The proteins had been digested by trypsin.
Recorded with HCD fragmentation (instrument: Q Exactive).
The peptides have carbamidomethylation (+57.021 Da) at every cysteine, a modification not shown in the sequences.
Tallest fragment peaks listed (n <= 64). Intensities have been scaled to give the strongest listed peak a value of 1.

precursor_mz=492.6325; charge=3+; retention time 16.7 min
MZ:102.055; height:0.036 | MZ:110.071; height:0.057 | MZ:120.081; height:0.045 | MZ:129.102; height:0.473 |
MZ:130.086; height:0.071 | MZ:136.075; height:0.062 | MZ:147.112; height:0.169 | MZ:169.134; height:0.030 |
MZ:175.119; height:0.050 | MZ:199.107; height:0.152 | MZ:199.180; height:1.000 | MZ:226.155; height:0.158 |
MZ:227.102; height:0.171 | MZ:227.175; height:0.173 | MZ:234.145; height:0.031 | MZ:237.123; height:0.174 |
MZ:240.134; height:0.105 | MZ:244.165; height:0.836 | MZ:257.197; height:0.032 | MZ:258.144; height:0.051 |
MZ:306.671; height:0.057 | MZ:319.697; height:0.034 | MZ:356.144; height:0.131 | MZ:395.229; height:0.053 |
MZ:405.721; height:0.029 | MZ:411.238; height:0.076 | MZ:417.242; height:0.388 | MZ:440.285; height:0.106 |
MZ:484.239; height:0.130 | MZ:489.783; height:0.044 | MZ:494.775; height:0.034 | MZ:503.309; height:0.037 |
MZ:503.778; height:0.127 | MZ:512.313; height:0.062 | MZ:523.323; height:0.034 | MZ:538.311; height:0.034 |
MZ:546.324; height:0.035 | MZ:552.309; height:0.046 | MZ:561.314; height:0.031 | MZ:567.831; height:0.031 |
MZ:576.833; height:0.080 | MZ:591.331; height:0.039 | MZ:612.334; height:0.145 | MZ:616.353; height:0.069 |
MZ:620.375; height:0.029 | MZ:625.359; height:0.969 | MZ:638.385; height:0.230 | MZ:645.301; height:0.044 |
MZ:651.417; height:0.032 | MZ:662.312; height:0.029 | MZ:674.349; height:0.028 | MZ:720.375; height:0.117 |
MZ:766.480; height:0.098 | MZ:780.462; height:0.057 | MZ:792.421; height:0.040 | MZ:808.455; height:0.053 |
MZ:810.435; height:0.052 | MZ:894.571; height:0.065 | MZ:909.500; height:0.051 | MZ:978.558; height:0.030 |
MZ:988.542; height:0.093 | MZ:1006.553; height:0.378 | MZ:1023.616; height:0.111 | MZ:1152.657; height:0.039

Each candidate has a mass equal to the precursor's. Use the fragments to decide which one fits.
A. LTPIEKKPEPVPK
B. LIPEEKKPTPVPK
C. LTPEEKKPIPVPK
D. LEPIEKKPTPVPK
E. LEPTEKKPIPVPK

The answer is B.

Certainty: near certain, 99%
Peaks accounted for: {"147.112": "y1", "244.165": "y2", "440.285": "y4", "638.385": "y6", "319.697": "y6^2", "766.480": "y7", "894.571": "y8", "1023.616": "y9", "512.313": "y9^2", "1152.657": "y10", "576.833": "y10^2", "625.359": "y11^2", "417.242": "y11^3", "227.175": "b2", "129.102": "y1-H2O", "130.086": "y1-NH3", "226.155": "y2-H2O", "523.323": "y5-H2O", "620.375": "y6-H2O", "503.309": "y9-H2O^2", "567.831": "y10-H2O^2", "616.353": "y11-H2O^2", "411.238": "b7-NH3^2", "199.180": "a2", "199.107": "int. PT", "227.102": "int. PE", "240.134": "int. EK-H2O", "257.197": "int. KK", "258.144": "int. EK", "356.144": "int. PEE", "395.229": "int. PTPV", "484.239": "int. PEEK", "612.334": "int. PEEKK", "102.055": "E immonium"}